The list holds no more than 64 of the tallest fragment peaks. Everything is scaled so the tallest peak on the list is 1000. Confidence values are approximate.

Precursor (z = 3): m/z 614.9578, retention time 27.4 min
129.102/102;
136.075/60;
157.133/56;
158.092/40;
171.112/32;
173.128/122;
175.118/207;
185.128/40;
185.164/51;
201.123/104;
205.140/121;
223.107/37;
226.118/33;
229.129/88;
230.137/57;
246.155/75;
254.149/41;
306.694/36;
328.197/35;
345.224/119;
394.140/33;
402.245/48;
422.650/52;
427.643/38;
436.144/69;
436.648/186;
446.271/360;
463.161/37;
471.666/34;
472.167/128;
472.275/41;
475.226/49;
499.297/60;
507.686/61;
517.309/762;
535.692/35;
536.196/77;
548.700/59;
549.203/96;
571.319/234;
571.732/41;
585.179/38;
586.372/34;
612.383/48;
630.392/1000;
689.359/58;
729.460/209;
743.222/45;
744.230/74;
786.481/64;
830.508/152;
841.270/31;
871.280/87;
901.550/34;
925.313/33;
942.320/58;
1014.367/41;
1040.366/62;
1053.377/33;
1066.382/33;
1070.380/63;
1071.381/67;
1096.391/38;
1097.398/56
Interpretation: ISVM[+15.9949]GGEQAATVLATVAR and an iron(III) ion in place of three protons (+52.911 Da), position not fixed by the fragments (90%)
Taxon: Mus musculus
Precursor neutral mass: 1841.852 Da
Assigned peaks: 157.133 [internal LA-CO], 158.092 [y1-NH3], 171.112 [internal VA], 173.128 [a2], 175.118 [y1], 185.128 [internal LA], 201.123 [b2], 229.129 [y2-NH3], 246.155 [y2], 306.694 [y6-H2O++], 328.197 [y3-NH3], 345.224 [y3], 446.271 [y4], 499.297 [y5-H2O], 517.309 [y5], 612.383 [y6-H2O], 630.392 [y6], 729.460 [y7], 743.222 [b7], 830.508 [y8], 871.280 [b8], 901.550 [y9], 942.320 [b9], 1096.391 [b11-H2O]

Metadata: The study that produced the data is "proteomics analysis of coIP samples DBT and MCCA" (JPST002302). Organism of origin: Mus musculus. Sample conditions: genotype: wild type; treatment: anti-MCCA antibody pull-down. Protein cleavage by trypsin. The fragmentation method was HCD, and the measurements were made on Q Exactive.